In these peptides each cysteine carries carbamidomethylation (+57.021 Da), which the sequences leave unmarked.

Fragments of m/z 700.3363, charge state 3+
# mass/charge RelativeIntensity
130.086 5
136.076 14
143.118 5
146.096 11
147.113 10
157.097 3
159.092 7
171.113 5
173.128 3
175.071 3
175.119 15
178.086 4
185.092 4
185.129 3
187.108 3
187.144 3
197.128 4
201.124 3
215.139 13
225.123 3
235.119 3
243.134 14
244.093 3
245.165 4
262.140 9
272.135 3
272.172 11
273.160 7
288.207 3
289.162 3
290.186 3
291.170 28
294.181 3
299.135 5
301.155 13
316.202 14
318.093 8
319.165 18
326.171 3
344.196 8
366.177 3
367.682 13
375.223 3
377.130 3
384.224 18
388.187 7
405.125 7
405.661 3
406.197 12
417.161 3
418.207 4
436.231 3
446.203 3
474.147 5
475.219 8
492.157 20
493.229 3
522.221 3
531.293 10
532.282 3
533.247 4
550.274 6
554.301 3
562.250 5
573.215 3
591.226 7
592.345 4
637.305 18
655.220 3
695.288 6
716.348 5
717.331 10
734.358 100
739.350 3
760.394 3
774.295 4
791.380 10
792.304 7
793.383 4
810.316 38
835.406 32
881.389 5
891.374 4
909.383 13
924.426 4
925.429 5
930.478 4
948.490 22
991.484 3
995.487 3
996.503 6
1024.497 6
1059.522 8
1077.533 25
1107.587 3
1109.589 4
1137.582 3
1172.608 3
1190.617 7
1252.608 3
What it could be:
  [+42.0106]-LYSSSDDVIELTPSNFNR [99%]
Elemental formula: C91H139N23O34 | Precursor mass error: +0.8 ppm | Cleavages seen: 15 of 17 | Neutral mass: 2097.987 Da | Residues the ladder does not order: L1-Y2, S5-D6
Peak assignments: y6 734.358; b7 810.316; y7 835.406; a2 291.170; y9 1077.533; y8 948.490; y5 637.305; b2 319.165; y1 175.119; imm. Y 136.076; int. IE 243.134; b2-H2O 301.155; int. LT 215.139; b8 909.383; y6^2+ 367.682; b3 406.197; y6-NH3 717.331; int. SDD 318.093; y9-H2O 1059.522; b4-H2O 475.219; b3-H2O 388.187; int. SSDD 405.125; b7-H2O 792.304; y10 1190.617; y4 550.274; b6 695.288; a8 881.389; int. PSN 299.135; y6-H2O 716.348; b5-H2O 562.250; int. PS 185.092; y7^2+ 418.207; int. LT-H2O 197.128; b8-H2O 891.374; y4-NH3 533.247; y8-H2O 930.478; y2-NH3 272.135; int. LT-CO 187.144; b4 493.229; y10-H2O 1172.608; int. IE-H2O 225.123; int. SSSD 377.130; int. SS 175.071; y2 289.162; y3 436.231; int. PS-CO 157.097; int. SDDV 417.161; int. PSNF 446.203

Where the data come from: Species: Homo sapiens. Sample conditions: clinical group: histologically normal; time: fetal; material: ovary; extract: SDS-PAGE gel protein fractionation; method: gel fractionation, LTQ Orbitrap Velos; fraction: 14. The experiment used HCD for fragmentation.